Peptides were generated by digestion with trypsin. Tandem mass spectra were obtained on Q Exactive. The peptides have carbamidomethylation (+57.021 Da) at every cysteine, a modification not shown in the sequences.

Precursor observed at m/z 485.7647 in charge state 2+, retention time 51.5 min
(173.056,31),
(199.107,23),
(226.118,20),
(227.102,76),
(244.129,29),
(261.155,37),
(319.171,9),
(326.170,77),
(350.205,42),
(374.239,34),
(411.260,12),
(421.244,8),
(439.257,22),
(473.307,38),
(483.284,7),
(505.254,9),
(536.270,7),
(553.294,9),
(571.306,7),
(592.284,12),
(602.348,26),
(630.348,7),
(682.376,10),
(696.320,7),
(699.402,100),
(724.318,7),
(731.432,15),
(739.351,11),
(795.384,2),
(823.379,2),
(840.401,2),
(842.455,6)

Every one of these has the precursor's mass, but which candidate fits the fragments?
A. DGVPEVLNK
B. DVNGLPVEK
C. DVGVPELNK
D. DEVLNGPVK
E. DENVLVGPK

A (DGVPEVLNK).

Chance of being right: 99%
Ion assignments:
173.056  b2
199.107  int PE-CO
227.102  int PE
244.129  a3
261.155  y2
326.170  int VPE
350.205  y6²⁺
374.239  y3
439.257  int PEVL
473.307  y4
553.294  int PEVLN
602.348  y5
682.376  y6-NH3
699.402  y6